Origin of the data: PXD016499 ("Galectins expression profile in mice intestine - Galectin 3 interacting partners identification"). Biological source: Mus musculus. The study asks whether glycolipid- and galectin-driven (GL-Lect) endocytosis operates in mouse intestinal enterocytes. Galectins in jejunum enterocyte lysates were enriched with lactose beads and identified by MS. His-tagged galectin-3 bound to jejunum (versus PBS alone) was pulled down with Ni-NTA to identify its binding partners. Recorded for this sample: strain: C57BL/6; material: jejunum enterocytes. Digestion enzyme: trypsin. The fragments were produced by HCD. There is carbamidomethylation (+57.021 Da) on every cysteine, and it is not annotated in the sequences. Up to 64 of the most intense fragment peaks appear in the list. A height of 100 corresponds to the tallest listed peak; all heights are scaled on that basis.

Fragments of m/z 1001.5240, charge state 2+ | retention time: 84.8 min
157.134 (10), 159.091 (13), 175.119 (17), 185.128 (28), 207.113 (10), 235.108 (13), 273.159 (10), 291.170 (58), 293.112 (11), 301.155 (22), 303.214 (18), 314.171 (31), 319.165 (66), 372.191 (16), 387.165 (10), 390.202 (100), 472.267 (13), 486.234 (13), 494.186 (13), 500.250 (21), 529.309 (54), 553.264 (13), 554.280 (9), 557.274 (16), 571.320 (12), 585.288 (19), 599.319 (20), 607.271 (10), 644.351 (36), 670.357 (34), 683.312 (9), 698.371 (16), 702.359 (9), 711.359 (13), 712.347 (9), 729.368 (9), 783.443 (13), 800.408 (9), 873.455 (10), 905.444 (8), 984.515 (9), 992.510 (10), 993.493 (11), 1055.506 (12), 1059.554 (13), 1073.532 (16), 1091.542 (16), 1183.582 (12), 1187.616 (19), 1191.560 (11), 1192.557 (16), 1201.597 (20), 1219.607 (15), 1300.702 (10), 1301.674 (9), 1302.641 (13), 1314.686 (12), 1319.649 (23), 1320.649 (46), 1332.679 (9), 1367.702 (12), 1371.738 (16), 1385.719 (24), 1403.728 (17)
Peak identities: 175.12 is y1, 303.21 is y2, 529.31 is y4, 905.44 is y7, 1091.54 is y9, 1219.61 is y10, 1332.68 is y11, 1403.73 is y12, 185.13 is b2, 314.17 is b3, 500.25 is b4, 599.32 is b5, 670.36 is b6, 783.44 is b7, 729.37 is y5-H2O, 800.41 is y6-H2O, 1073.53 is y9-H2O, 1201.60 is y10-H2O, 1314.69 is y11-H2O, 1385.72 is y12-H2O, 157.13 is a2, 571.32 is a5, 992.51 is precursor-H2O++, 387.17 is AEW internal, 486.23 is AEWV internal, 159.09 is immonium W
Possible peptides:
1. LAEWVAIQSVSAW(+31.99)PEKR - highly likely
Modifications: dioxidation on W13 | Monoisotopic mass: 2001.0320 Da | Intensity explained: 39% | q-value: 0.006 | Neutral mass: 2001.033 Da | Residues whose order the peaks leave open: L1-A2, S9-V10, S11-W13, P14-E15